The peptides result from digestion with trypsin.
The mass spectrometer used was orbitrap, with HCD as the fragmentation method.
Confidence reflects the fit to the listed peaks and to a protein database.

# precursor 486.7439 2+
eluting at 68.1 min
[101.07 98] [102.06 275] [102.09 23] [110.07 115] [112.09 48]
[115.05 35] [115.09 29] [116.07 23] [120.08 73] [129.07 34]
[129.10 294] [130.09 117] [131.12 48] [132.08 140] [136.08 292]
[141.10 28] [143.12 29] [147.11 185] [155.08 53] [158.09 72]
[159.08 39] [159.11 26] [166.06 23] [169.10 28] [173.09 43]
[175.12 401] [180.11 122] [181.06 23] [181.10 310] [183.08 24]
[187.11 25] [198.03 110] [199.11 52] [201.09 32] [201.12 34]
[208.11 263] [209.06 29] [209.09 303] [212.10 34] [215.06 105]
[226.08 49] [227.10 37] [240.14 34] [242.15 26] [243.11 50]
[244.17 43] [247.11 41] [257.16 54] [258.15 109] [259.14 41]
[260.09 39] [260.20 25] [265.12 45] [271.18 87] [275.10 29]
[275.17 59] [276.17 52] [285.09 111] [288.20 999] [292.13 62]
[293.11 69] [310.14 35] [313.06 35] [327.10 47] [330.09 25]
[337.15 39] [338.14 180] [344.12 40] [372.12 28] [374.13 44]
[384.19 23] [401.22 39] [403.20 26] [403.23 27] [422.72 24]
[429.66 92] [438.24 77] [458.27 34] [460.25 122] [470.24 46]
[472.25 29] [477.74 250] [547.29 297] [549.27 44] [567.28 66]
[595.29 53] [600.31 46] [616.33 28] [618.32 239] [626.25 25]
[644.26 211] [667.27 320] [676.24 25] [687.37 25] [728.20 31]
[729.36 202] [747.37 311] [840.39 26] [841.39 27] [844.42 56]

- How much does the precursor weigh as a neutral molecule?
  It comes to 971.473 Da, via (m/z − 1.00728) × 2.

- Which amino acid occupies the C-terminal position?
  It is arginine (R).

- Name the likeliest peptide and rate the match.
  1) QPEASGDIR - 99%

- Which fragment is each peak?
  - 101.07: a(1)
- 102.06: Imm-E
- 112.09: Imm-R-NH3
- 158.09: y(1)-NH3
- 159.08: internal AS
- 173.09: internal EA-CO
- 175.12: y(1)
- 183.08: internal EA-H2O
- 199.11: internal PE-CO
- 201.09: internal EA
- 208.11: b(2)-H2O
- 209.09: b(2)-NH3
- 227.10: internal PE
- 260.09: internal SGD
- 271.18: y(2)-NH3
- 288.20: y(2)
- 337.15: b(3)-H2O
- 338.14: b(3)-NH3
- 403.23: y(3)
- 422.72: y(8)^2+
- 460.25: y(4)
- 477.74: precursor-H2O^2+
- 547.29: y(5)
- 600.31: y(6)-H2O
- 618.32: y(6)
- 667.27: b(7)-H2O
- 729.36: y(7)-H2O
- 747.37: y(7)
- 844.42: y(8)